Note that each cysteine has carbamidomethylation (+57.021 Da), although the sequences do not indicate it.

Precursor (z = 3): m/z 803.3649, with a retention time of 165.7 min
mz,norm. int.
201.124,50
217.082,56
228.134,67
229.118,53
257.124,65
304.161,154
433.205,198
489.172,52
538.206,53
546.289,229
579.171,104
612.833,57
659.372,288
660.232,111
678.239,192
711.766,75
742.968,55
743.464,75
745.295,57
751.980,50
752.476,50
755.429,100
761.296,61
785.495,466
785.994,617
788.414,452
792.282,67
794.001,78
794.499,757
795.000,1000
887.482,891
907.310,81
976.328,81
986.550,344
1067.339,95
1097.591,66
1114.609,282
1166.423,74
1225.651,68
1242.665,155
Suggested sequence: TDSCDVNDCVQQVVELLQ[+0.9840]ER
Posterior probability: 99%
Molecular formula: C96H158N28O40S2 | Calculated monoisotopic mass: 2407.0632 Da | Share of listed intensity explained: 53% | Cleavages seen: 15 of 19 | Stretches of unproven order: T1-D2, S3-D5, E19-R20
Marked peaks: 201.124 = internal-VE-28, 217.082 = b_2, 228.134 = internal-VQ, 229.118 = internal-VE, 257.124 = internal-QQ, 304.161 = y_2, 433.205 = y_3, 489.172 = internal-CDVN, 546.289 = y_4, 579.171 = b_5, 612.833 = y_10-18^2+, 659.372 = y_5, 660.232 = b_6-18, 678.239 = b_6, 788.414 = y_6, 792.282 = b_7, 887.482 = y_7, 907.310 = b_8, 986.550 = y_8, 1067.339 = b_9, 1097.591 = y_9-17, 1114.609 = y_9, 1225.651 = y_10-17, 1242.665 = y_10

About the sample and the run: The origin of the sample is Homo sapiens. Recorded for this sample: run type: fraction series; material: cell lysate tryptic digest; method: 2D SCX-RP UHPLC-MS/MS, long gradients; fraction: SCX 10 mM salt step. Protease used: trypsin. Peptide fragmentation: HCD.